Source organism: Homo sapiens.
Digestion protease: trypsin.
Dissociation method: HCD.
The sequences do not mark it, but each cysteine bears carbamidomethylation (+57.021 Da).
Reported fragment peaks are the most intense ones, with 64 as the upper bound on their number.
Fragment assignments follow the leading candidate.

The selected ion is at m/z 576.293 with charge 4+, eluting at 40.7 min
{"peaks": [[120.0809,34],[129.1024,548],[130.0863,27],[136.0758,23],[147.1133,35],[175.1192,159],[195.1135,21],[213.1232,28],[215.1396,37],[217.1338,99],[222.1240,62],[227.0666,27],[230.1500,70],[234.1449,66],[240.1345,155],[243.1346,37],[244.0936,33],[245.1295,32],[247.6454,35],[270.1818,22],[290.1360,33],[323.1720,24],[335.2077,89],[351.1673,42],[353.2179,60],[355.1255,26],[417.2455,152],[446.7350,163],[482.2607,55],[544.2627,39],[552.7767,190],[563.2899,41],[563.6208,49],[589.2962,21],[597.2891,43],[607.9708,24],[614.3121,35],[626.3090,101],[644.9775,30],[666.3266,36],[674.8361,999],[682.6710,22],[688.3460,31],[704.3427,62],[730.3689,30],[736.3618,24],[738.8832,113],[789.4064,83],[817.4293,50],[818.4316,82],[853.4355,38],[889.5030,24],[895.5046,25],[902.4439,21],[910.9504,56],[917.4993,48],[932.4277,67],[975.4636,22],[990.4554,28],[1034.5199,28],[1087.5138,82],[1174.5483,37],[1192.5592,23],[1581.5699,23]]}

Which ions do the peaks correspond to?
imm(F) = 120.0809, y1 = 175.1192, LE-CO internal = 215.1396, PF-CO internal = 217.1338, b2-H2O = 222.1240, TK internal = 230.1500, b2 = 240.1345, LE internal = 243.1346, DQ internal = 244.0936, PF internal = 245.1295, b3-H2O = 335.2077, b3 = 353.2179, y3 = 417.2455, y7++ = 446.7350, b4 = 482.2607, y9-NH3++ = 544.2627, y9++ = 552.7767, y5 = 589.2962, b5 = 597.2891, y10++ = 626.3090, y11-NH3++ = 666.3266, y11++ = 674.8361, y17+++ = 688.3460, y12-NH3++ = 730.3689, y6 = 736.3618, y12++ = 738.8832, y13++ = 789.4064, y14++ = 853.4355, y15-NH3++ = 902.4439, y15++ = 910.9504, y16++ = 975.4636, y8-NH3 = 990.4554, b9-NH3 = 1034.5199, y9-NH3 = 1087.5138

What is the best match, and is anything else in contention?
(-17.03)-QKLEDQTKPFPDRFGDLER
How sure: almost certain, 99%

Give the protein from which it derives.
Runt-related transcription factor 3 (RUNX3, Q13761), residues 185 to 203.

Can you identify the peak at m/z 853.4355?
That peak, m/z 853.4355, is y14++: the last 14 residues (QTKPFPDRFGDLER), charge 2+.

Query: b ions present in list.
b2, b3, b4 and b5.

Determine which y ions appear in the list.
y1, y3, y5, y6, y7, y9, y10, y11, y12, y13, y14, y15, y16 and y17.